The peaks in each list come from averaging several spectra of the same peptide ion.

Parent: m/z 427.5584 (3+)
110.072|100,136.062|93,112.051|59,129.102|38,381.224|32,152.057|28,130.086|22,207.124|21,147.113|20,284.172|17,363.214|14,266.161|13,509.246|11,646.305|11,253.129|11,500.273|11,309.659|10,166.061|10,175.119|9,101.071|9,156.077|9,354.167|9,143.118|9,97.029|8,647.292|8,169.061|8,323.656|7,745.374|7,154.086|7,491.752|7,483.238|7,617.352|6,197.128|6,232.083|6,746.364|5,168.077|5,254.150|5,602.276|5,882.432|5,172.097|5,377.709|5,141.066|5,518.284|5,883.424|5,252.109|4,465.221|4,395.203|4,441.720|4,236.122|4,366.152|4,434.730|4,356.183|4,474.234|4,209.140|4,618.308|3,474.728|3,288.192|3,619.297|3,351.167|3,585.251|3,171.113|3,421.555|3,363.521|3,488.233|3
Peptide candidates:
#1 QGLNNHVHPHK | 0.99
Mods: none | Bonds covered: 8 of 10 | Protein: Tyrosine recombinase XerC (xerC, P0A8P6) | Order not shown by the fragments: Q1-L3
Fragment assignments:
147.113	y1+
284.172	y2+
381.224	y3+
518.284	y4+
617.352	y5+
377.709	y6++
434.730	y7++
491.752	y8++
129.102	y1-H2O+
130.086	y1-NH3+
266.161	y2-H2O+
363.214	y3-H2O+
500.273	y4-H2O+
483.238	y8-NH3++
168.077	b2-H2O+
169.061	b2-NH3+
395.203	b4-H2O+
509.246	b5-H2O+
646.305	b6-H2O+
647.292	b6-NH3+
323.656	b6-H2O++
745.374	b7-H2O+
746.364	b7-NH3+
882.432	b8-H2O+
883.424	b8-NH3+
441.720	b8-H2O++
101.071	a1+
421.555	precursor-H2O+++
143.118	int(GL-CO)
171.113	int(GL)
252.109	int(NH)
366.152	int(NNH)
465.221	int(NNHV)
488.233	int(NHVH)
110.072	H immonium

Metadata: Biological source: Escherichia coli. Note that fragmentation was by HCD.